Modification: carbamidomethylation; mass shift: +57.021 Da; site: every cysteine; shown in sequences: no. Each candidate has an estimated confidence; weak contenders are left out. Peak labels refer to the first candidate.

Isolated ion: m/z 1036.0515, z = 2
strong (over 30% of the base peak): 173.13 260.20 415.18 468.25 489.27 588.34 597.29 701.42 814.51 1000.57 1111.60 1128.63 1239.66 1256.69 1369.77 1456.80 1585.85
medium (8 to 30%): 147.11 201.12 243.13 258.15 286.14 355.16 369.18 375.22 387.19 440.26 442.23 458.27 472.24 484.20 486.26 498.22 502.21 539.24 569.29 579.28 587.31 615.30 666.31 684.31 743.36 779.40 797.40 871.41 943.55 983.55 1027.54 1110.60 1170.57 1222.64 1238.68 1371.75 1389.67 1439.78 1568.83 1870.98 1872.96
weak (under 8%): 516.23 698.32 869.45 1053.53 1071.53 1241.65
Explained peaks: 147.11 = y1, 173.13 = a2, 201.12 = b2, 243.13 = internal-LE, 260.20 = y2, 286.14 = internal-N(deam)GL, 355.16 = b4-H2O, 375.22 = y3, 387.19 = internal-GLES, 415.18 = internal-N(deam)GLE, 442.23 = internal-LVND, 458.27 = a5, 468.25 = b5-H2O, 472.24 = y4-NH3, 486.26 = b5, 489.27 = y4, 587.31 = a6, 588.34 = y5, 597.29 = b6-H2O, 615.30 = b6, 701.42 = y6, 797.40 = b8-H2O, 814.51 = y7, 943.55 = y8, 983.55 = y9-NH3, 1000.57 = y9, 1027.54 = precursor-NH3^2, 1053.53 = b10-H2O, 1071.53 = b10, 1111.60 = y10-NH3, 1128.63 = y10, 1238.68 = y11-H2O, 1239.66 = y11-NH3, 1256.69 = y11, 1369.77 = y12, 1439.78 = y13-NH3, 1456.80 = y13, 1568.83 = y14-NH3, 1585.85 = y14, 1870.98 = y17
Candidates:
- TVN(deam)GLESIQQGEILVNDIK (98%)
Mods: deamidation on N3; Molecular formula: C89H151N23O33; Mass error: +1.9 ppm; Explained intensity: 82%; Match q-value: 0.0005; Protein match: ATP-binding cassette domain-containing protein (GPY51_11855, A0A6L9JNT6); Species: Photorhabdus laumondii; Residues whose order the peaks leave open: T1-V2, N3-L5

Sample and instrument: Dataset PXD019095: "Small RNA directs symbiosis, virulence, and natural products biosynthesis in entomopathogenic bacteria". Sample organism: Photorhabdus laumondii. Cell pellets lysed in deoxycholate buffer, reduced with TCEP, alkylated with chloroacetamide, trypsin digested, desalted on C18 spin columns; nanoLC C18 30 min gradient on Q Exactive Plus, label-free quantification. The peptides come from proteins digested with trypsin.